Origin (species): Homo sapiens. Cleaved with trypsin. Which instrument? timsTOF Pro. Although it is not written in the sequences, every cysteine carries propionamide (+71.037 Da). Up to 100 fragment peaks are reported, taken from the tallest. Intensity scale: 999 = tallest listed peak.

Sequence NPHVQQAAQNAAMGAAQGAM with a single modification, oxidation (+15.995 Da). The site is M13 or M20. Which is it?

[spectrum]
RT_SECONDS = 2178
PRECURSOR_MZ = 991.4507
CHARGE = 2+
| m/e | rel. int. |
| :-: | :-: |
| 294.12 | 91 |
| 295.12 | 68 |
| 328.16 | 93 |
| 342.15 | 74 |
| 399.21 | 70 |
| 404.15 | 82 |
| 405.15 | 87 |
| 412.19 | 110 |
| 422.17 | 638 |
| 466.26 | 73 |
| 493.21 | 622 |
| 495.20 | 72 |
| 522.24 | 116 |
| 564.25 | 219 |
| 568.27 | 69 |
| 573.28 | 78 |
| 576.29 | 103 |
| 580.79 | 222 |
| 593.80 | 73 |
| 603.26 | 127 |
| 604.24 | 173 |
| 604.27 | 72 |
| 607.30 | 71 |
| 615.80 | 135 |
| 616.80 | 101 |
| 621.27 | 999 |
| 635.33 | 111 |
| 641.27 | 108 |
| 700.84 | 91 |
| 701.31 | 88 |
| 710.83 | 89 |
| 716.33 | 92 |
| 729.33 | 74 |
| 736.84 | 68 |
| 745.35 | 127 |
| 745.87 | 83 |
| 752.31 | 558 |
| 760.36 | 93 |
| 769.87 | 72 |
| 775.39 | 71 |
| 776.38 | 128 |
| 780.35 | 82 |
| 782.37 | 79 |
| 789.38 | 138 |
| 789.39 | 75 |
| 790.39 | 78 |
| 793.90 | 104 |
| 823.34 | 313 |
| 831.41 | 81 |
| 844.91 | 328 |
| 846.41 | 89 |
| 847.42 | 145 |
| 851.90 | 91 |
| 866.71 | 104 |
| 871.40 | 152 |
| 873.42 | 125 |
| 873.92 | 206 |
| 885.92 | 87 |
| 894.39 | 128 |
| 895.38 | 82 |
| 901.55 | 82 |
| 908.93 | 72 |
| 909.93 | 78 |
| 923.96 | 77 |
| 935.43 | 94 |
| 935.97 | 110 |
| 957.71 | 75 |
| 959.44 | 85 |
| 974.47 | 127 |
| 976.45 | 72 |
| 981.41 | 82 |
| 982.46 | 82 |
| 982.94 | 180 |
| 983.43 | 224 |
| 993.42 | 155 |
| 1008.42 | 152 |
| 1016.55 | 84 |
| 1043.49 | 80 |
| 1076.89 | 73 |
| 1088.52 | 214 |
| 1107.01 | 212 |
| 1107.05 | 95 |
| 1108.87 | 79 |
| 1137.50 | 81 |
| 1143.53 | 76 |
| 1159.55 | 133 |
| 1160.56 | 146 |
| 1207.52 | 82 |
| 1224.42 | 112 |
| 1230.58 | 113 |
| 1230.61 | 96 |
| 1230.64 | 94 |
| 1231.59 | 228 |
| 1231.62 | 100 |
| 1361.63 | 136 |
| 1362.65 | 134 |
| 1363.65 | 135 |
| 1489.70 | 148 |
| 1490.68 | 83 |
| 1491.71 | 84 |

The modification lies on M20, hence NPHVQQAAQNAAMGAAQGAM(+15.99). Looking at y4 at 422.17, y5 at 493.21 and y7 at 621.27, the match is with M20, not with M13.

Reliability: almost certain
Peak labels: 621.27 -> y7, 422.17 -> y4, 493.21 -> y5, 752.31 -> y8, 844.91 -> b17(2+), 823.34 -> y9, 564.25 -> y6, 1088.52 -> b10, 873.92 -> b18(2+) iso1, 982.94 -> prec-NH3(2+), 604.24 -> y7-NH3, 1008.42 -> y11, 1489.70 -> b15, 1160.56 -> b11 iso1, 1361.63 -> b13, 615.80 -> b12(2+), 1159.55 -> b11, 894.39 -> y10, 745.35 -> b15(2+), 974.47 -> b9, 873.42 -> b18(2+), 576.29 -> b5, 1231.62 -> b12 iso1, 1230.61 -> b12, 328.16 -> int(QQA), 700.84 -> b14-H2O(2+), 846.41 -> b8, 701.31 -> b14-NH3(2+), 405.15 -> y4-NH3, 885.92 -> y18(2+), 982.46 -> prec-H2O(2+), 1207.52 -> y13, 908.93 -> b19(2+), 607.30 -> b12-NH3(2+), 775.39 -> b7, 736.84 -> b15-NH3(2+)